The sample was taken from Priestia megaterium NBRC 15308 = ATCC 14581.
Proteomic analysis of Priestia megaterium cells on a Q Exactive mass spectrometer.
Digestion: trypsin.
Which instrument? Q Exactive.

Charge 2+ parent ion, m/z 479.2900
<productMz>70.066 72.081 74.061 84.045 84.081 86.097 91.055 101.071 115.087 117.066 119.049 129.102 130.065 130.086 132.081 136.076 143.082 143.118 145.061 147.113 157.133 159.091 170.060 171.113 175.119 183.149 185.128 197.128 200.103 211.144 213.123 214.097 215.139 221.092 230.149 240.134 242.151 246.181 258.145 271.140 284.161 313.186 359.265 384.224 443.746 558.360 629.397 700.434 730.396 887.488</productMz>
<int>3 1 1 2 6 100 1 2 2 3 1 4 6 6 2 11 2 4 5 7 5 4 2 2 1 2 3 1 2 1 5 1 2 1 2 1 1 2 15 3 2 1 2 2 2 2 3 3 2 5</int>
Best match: SGLAAAQLVK
Probability: 99%
Lower-ranked matches: nothing close
PTMs: none | Molecular formula: C42H76N12O13 | Calculated monoisotopic mass: 956.5655 Da | Mass error: -0.0 ppm | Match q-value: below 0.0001 | From protein: UDP-N-acetylmuramoylalanine--D-glutamate ligase (murD, A0A0B6AVF9) | Species: Priestia megaterium | Neutral mass: 956.565 Da | Order taken from the database: S1-G2, A6-Q7
Matched peaks: {"Imm-V": 72.081, "Imm-Q-NH3": 84.045, "Imm-K-NH3": 84.081, "Imm-L/I": 86.097, "Imm-Q": 101.071, "AA-CO internal": 115.087, "a2": 117.066, "y1-H2O": 129.102, "y1-NH3": 130.086, "AA internal": 143.082, "GL-CO internal": 143.118, "b2": 145.061, "y1": 147.113, "LA-CO internal": 157.133, "GL internal": 171.113, "LA internal": 185.128, "AQ internal": 200.103, "a3": 230.149, "b3-H2O": 240.134, "QL internal": 242.151, "y2": 246.181, "b3": 258.145, "AAQ internal": 271.140, "AQL internal": 313.186, "y3": 359.265, "AAQL internal": 384.224, "y5": 558.360, "y6": 629.397, "y7": 700.434}